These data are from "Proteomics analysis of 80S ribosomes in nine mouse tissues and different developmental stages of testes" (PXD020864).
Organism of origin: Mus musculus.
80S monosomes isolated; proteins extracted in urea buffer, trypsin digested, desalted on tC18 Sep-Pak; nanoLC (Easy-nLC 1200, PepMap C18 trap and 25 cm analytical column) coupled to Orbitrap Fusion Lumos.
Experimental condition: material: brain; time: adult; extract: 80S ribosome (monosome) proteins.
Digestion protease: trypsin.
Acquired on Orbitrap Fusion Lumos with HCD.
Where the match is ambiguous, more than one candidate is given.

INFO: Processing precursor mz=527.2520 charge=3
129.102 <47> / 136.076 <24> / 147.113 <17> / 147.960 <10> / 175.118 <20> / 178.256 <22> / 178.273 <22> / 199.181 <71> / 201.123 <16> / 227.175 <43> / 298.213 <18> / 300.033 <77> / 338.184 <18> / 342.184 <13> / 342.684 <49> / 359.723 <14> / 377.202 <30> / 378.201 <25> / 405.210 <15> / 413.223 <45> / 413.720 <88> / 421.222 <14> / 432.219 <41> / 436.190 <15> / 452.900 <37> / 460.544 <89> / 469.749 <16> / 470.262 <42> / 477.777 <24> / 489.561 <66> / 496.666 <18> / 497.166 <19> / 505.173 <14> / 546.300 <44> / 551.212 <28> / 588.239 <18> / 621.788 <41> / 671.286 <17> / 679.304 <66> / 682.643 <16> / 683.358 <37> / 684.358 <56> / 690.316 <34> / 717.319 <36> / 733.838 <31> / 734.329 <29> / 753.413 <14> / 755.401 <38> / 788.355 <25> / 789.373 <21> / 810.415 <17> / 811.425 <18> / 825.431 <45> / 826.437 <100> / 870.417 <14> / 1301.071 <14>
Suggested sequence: LSHYTDAIKDC(+57.02)EK
Assignment confidence: 99%
Other possibilities: none
Modified residues: carbamidomethylation on C11
Precursor error: -0.4 ppm
Cleavages seen: 9 of 12
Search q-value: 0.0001
Source protein: Small glutamine-rich tetratricopeptide repeat-containing protein beta (Sgtb, Q8VD33)
Residues: 132-144
Species: Mus musculus
Residues whose order the peaks leave open: Y4-D6, C11-E12
Assignments:
m/z 129.102: y1-H2O+
m/z 136.076: Imm-Y
m/z 147.113: y1+
m/z 201.123: b2+
m/z 338.184: b3+
m/z 432.219: y7++
m/z 436.190: y3+
m/z 460.544: y11+++
m/z 489.561: y12+++
m/z 551.212: y4+
m/z 621.788: y10++
m/z 679.304: y5+
m/z 690.316: y11++
m/z 717.319: b6+
m/z 733.838: y12++
m/z 788.355: b7+